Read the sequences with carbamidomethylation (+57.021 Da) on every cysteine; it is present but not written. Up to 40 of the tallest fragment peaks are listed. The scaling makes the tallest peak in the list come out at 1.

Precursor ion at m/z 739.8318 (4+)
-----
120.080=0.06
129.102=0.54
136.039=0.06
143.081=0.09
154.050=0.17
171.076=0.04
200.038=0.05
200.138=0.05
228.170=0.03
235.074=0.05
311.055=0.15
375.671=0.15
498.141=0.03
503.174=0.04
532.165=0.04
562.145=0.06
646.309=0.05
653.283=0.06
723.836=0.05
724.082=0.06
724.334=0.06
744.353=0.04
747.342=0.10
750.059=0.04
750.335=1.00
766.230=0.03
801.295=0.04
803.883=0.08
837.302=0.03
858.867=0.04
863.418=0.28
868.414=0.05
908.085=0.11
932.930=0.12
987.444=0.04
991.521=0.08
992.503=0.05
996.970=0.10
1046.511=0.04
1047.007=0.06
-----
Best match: SM[Oxidation]DDD[Dehydrated]FGVVKEEISDDNAKLPCFNGR (30%); or SM[Oxidation]D[Dehydrated]DDFGVVKEEISDDNAKLPCFNGR (30%); or SM[Oxidation]DD[Dehydrated]DFGVVKEEISDDNAKLPCFNGR (30%)
Protein: Segment polarity protein dishevelled homolog DVL-3 (DVL3, Q92997)
Location: 48-73
Neutral mass: 2955.298 Da
Peaks accounted for under the best match: 653.283 is y5 | 750.335 is y6 | 375.671 is y6++ | 863.418 is y7 | 991.521 is y8 | 646.309 is y11++ | 747.342 is y13++ | 803.883 is y14++ | 868.414 is y15++ | 932.930 is y16++ | 996.970 is y17++ | 1046.511 is y18++ | 908.085 is y24+++ | 235.074 is b2 | 562.145 is b5 | 766.230 is b7 | 171.076 is b2-CH4SO | 723.836 is precursor-CH4SO++++ | 200.138 is internal AK | 228.170 is internal VK | 120.080 is immonium F | 724.082 is precursor-CH4SO++++ isotope | 724.334 is precursor-CH4SO++++ 2nd isotope | 1047.007 is y18++ isotope

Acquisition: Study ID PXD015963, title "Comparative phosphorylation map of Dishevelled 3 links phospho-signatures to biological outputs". The analysed material came from Homo sapiens. Sample details: strain: HEK293T; material: cells, anti-FLAG immunoprecipitate (DVL3 gel band); genotype: FLAG-DVL3 overexpression; treatment: control (empty vector pcDNA3); extract: TiO2 phosphopeptide enrichment. Proteins were digested with trypsin. The peptide ions were fragmented by HCD; the mass spectrometer was LTQ Orbitrap Elite.